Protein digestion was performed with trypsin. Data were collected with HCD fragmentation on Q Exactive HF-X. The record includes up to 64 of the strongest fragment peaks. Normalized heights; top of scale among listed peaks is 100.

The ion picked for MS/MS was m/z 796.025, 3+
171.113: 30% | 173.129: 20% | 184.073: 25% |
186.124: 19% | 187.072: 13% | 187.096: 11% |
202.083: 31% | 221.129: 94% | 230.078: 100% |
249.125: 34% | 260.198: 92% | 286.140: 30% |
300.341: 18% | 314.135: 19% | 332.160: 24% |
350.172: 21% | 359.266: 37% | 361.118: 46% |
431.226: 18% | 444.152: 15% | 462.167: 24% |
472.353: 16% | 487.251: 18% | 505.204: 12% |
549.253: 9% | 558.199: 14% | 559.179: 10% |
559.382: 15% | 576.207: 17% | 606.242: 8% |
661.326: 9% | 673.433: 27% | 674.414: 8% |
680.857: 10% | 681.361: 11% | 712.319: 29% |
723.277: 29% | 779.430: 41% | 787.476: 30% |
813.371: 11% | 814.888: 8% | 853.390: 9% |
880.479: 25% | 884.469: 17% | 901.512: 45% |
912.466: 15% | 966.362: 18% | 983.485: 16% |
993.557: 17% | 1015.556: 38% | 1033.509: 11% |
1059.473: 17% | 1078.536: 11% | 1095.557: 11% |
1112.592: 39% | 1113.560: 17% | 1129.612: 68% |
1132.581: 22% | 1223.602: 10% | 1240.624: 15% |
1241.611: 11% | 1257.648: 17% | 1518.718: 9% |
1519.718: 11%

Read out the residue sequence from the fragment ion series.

A neutral mass of 2385.053 Da follows from the precursor at m/z 796.025 with charge 3+.

The y series goes from the C-terminus, and its starting value is water plus a proton (19.018):
y2 260.198: +241.180 = a gap that could be K + L/I
y3 359.266: +99.068 = V
y4 472.353: +113.087 = L/I
y5 559.382: +87.029 = S
y6 673.433: +114.051 = N
y7 787.476: +114.043 = N
y8 901.512: +114.036 = N
y9 1015.556: +114.044 = N
y10 1129.612: +114.056 = N
From the last y ion to the whole peptide (MH+): 1256.45 = a gap, left open

b ladder (N-terminus first), start = proton (1.007):
b2 230.078: +229.071 = a gap that could be D + N
b3 361.118: +131.040 = M
b4 462.167: +101.049 = T
b5 576.207: +114.040 = N
b6 723.277: +147.070 = F
b8 966.362: +243.085 = a gap that could be D + Q, or E + N, or G + W

From b 966.362, y 1129.612 and the neutral mass: 291.09 = a gap, left open

That gives {229.071}MTNF{243.085}{291.09}NNNNNSLV{241.180}; these steps do not settle the rest. L = Leu or Ile.

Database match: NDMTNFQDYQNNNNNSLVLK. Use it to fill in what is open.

ND accounts for the 229.071 gap (calc. 229.070).
QD accounts for the 243.085 gap (calc. 243.086).
YQ accounts for the 291.09 gap (calc. 291.122).
LK accounts for the 241.180 gap (calc. 241.179).
Peptide mass: 2385.066 Da (calculated).

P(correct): 99%
Fragment assignments: b2 at 230.078; y2 at 260.198; y10 at 1129.612; b3 at 361.118; y8 at 901.512; y9 at 1015.556; y3 at 359.266; a2 at 202.083; y7 at 787.476; b6 at 723.277; y6 at 673.433; b4 at 462.167; b8 at 966.362; b5 at 576.207; y11 at 1257.648; y4 at 472.353; b4-H2O at 444.152; y11-NH3 at 1240.624; y5 at 559.382; b5-H2O at 558.199; NFQD internal at 505.204; y13-NH3 isotope at 1519.718; b5-NH3 at 559.179; y13-NH3 at 1518.718